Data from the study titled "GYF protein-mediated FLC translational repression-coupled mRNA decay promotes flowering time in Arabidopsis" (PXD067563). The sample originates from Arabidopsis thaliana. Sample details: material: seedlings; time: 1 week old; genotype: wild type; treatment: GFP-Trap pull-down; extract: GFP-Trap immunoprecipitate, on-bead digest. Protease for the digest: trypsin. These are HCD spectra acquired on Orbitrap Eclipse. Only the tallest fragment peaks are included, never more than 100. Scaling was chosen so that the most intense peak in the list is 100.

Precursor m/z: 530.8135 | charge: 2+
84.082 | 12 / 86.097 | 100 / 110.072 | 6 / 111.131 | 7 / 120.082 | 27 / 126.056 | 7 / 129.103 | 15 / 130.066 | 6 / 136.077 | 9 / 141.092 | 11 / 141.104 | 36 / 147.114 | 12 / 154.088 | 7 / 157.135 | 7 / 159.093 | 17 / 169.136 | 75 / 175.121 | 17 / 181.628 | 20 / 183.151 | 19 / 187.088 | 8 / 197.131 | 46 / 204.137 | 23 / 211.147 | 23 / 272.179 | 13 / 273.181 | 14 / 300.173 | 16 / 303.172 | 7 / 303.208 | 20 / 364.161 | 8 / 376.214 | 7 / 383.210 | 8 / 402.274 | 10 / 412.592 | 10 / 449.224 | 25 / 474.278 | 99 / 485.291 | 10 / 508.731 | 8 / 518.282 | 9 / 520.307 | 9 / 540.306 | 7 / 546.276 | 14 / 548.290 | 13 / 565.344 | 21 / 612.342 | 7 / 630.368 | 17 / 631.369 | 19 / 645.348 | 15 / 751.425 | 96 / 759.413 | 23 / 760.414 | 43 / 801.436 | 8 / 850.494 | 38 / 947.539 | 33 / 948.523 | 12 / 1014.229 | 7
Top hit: IPVWYVVGK [confident]
Bonds covered: 8 of 8
Order not fixed by the main ion series: none
Ion assignments: immonium K-NH3 (84.082), immonium L/I (86.097), y(1)-H2O (129.103), immonium Y (136.077), y(1) (147.114), immonium W (159.093), internal-PV-CO (169.136), a(2) (183.151), internal-PV (197.131), y(2) (204.137), b(2) (211.147), y(3) (303.208), y(6) 2+ (376.214), y(4) (402.274), internal-VWY (449.224), y(8) 2+ (474.278), internal-PVWY (546.276), y(5) (565.344), internal-PVWYV (645.348), y(6) (751.425), y(7) (850.494), y(8) (947.539)